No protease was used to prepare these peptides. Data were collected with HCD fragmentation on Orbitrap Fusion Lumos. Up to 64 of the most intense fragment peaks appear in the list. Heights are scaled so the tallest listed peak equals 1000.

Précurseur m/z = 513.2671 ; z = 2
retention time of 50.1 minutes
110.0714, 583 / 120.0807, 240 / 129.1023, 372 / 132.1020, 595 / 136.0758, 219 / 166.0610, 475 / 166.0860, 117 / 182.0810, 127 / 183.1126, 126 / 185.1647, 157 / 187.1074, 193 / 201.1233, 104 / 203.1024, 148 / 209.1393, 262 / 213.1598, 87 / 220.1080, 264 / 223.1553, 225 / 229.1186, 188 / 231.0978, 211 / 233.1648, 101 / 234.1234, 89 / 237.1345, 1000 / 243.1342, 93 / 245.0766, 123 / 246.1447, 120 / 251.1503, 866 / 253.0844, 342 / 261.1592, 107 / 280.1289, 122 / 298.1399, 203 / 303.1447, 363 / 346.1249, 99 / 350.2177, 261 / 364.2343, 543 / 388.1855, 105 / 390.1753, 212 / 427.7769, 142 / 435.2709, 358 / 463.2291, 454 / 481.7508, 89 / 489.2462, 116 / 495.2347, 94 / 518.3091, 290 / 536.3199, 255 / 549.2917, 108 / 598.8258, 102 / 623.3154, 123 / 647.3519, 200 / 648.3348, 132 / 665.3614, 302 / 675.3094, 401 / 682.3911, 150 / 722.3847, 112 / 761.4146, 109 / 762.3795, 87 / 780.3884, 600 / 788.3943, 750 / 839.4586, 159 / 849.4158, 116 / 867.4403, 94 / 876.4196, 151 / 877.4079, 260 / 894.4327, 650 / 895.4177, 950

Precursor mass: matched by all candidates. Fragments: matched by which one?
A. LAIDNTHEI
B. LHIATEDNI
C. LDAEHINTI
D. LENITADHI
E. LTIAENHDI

(B)

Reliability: very high
Explained peaks:
132.1020,y1+
246.1447,y2+
251.1503,b2+
364.2343,b3+
435.2709,b4+
536.3199,b5+
665.3614,b6+
780.3884,b7+
894.4327,b8+
229.1186,y2-NH3+
895.4177,y8-NH3+
518.3091,b5-H2O+
647.3519,b6-H2O+
762.3795,b7-H2O+
876.4196,b8-H2O+
877.4079,b8-NH3+
223.1553,a2+
203.1024,internal TE-CO
231.0978,internal TE
245.0766,internal ED
346.1249,internal TED
110.0714,Imm-H